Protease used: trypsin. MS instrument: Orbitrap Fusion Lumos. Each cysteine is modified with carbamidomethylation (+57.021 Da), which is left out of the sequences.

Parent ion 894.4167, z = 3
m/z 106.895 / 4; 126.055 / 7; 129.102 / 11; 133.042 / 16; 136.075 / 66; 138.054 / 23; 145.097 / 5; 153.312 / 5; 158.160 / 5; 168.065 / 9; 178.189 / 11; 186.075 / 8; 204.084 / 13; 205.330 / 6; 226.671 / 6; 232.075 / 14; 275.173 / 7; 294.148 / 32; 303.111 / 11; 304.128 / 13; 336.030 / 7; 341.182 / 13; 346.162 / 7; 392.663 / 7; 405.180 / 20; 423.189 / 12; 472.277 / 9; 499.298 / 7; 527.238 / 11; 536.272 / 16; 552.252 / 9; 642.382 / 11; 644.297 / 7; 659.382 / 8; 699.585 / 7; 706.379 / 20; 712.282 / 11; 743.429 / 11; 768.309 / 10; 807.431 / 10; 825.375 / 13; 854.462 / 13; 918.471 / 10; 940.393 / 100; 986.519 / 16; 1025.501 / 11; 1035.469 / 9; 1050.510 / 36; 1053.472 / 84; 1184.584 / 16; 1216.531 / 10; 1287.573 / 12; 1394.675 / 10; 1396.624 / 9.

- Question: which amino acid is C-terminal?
  That is lysine (K).

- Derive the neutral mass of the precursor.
  Taking the proton mass 1.00728 off the m/z and then multiplying by 3 gives 2680.228 Da.

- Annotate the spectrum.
  y2 +M(ox)K 294.148, y3 +E 423.189, y4 +L 536.272, y6 +GL 706.379, y7 +T 807.431, y9 +DQ 1050.510, y12 +CAL 1394.675, b6 552.252, b7 +C 712.282, b8 +I 825.375, b9 +D 940.393, b10 +I 1053.472, b10 2+ 527.238, b11 +Y 1216.531, b12 +A 1287.573, b12 2+ 644.297, y1-H2O 129.102, y3-H2O 405.180, y4-CH4SO 472.277, y6-CH4SO 642.382, y7-CH4SO 743.429, y8-NH3 918.471, y9-CH4SO 986.519, b10-H2O 1035.469, a2 145.097, int. AC 232.075, int. ACA 303.111, Imm-C(cam) 133.042, Imm-Y 136.075

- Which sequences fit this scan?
  TAANGHCIDIYACALDQTGLLEM(ox)K (near certain, 99%)

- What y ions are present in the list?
  y2, y3, y4, y6, y7, y9 and y12.